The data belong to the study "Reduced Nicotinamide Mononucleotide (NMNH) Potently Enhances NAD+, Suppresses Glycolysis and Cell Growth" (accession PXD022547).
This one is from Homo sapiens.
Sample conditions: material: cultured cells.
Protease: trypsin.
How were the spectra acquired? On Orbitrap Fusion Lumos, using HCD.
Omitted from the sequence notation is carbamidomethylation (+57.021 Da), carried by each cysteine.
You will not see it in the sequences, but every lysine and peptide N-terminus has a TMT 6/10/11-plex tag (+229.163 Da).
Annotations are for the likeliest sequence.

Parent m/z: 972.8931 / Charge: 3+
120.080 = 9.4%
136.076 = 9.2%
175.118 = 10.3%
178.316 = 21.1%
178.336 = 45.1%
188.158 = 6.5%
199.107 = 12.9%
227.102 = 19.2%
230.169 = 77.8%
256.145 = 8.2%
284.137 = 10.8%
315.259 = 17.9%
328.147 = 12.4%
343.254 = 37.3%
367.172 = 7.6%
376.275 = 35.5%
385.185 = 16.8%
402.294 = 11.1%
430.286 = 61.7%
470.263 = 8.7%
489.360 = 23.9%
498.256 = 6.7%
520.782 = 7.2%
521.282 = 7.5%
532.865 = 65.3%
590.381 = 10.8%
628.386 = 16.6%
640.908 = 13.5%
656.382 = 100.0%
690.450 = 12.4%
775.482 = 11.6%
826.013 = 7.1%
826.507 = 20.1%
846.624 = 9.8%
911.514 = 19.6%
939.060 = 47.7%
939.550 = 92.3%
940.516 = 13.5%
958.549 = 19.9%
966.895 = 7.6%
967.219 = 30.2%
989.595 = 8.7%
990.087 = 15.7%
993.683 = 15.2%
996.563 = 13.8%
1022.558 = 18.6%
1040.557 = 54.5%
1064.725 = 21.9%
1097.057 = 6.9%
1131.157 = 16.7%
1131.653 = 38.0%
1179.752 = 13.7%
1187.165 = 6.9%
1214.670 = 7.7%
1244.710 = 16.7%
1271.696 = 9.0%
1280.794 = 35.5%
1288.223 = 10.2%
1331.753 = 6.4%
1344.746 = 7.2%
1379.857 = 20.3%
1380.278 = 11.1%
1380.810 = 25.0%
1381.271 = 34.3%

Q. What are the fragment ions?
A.
* 376.275 = y1
* 489.360 = y2
* 846.624 = y3
* 993.683 = y4
* 1064.725 = y5
* 532.865 = y5++
* 1179.752 = y6
* 590.381 = y6++
* 1280.794 = y7
* 640.908 = y7++
* 1379.857 = y8
* 690.450 = y8++
* 775.482 = y10++
* 826.013 = y11++
* 939.060 = y13++
* 989.595 = y14++
* 1131.157 = y16++
* 343.254 = b1
* 430.286 = b2
* 656.382 = b4
* 1040.557 = b7
* 1214.670 = b18++
* 1187.165 = y17-NH3++
* 1022.558 = b7-H2O
* 315.259 = a1
* 402.294 = a2
* 628.386 = a4
* 966.895 = precursor-H2O+++
* 967.219 = precursor-NH3+++
* 199.107 = internal TP
* 227.102 = internal PE
* 256.145 = internal PW-CO
* 284.137 = internal PW
* 385.185 = internal PWT
* 498.256 = internal PETGL
* 120.080 = imm. F
* 230.169 = tag ion
* 1131.653 = y16++ M+1

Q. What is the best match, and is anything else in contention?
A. LSPEPWTPETGLVTDAFKLK [99%]

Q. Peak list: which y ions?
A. y1, y2, y3, y4, y5, y6, y7, y8, y10, y11, y13, y14 and y16.

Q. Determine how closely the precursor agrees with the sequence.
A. We calculate m/z 972.8945, so the error is -1.4 ppm.